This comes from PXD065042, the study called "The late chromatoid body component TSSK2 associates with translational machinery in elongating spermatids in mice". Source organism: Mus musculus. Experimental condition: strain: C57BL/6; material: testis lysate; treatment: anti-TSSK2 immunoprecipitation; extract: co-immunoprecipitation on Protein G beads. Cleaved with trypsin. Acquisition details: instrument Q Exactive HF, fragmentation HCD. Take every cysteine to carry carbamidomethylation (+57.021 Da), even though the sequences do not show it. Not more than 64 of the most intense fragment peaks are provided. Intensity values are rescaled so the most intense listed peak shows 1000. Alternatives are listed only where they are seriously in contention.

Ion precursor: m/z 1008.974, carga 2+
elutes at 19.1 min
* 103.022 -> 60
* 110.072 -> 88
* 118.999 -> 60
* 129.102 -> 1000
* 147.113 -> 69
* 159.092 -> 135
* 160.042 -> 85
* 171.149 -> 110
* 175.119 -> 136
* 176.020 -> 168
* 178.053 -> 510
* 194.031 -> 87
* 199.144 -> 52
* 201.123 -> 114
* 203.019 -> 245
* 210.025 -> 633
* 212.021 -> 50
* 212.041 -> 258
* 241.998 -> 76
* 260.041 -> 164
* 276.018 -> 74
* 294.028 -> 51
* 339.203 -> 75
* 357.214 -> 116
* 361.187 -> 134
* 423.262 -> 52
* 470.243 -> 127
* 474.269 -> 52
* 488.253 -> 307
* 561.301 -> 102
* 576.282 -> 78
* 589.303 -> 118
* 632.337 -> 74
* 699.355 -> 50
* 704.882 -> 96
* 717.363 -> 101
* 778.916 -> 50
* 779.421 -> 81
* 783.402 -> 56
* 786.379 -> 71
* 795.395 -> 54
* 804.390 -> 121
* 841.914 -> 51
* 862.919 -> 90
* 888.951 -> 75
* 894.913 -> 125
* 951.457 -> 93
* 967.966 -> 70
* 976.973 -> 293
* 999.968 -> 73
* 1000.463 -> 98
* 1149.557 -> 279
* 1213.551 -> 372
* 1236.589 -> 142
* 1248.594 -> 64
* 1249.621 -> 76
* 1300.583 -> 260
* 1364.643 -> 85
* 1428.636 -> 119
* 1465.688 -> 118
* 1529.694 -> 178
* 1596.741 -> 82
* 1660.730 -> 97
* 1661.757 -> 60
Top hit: DIKMTQSPSSM(ox)YASLGER - 0.98
Modified residues: oxidation on M11
Chemical formula: C83H137N23O31S2
Explained intensity: 47%
Cleavages seen: 13 of 17
Precursor neutral mass: 2015.933 Da
Specificity: one end was not made by the enzyme
Residues the ladder does not order: P8-M11, G16-E17
Annotation: y1+ = 175.119, y3+ = 361.187, y4+ = 474.269, y5+ = 561.301, y6+ = 632.337, y7+ = 795.395, y11+ = 1213.551, y12+ = 1300.583, y13+ = 1428.636, y14+ = 1529.694, y15+ = 1660.730, y16++ = 894.913, y17++ = 951.457, b3+ = 357.214, b4+ = 488.253, b5+ = 589.303, b6+ = 717.363, b7+ = 804.390, y11-CH4SO+ = 1149.557, y12-CH4SO+ = 1236.589, y13-CH4SO+ = 1364.643, y14-CH4SO+ = 1465.688, y15-CH4SO+ = 1596.741, y16-CH4SO++ = 862.919, b3-H2O+ = 339.203, b4-H2O+ = 470.243, b6-H2O+ = 699.355, b7-H2O+ = 786.379, a2+ = 201.123, parent-CH4SO++ = 976.973, parent-H2O++ = 999.968, parent-NH3++ = 1000.463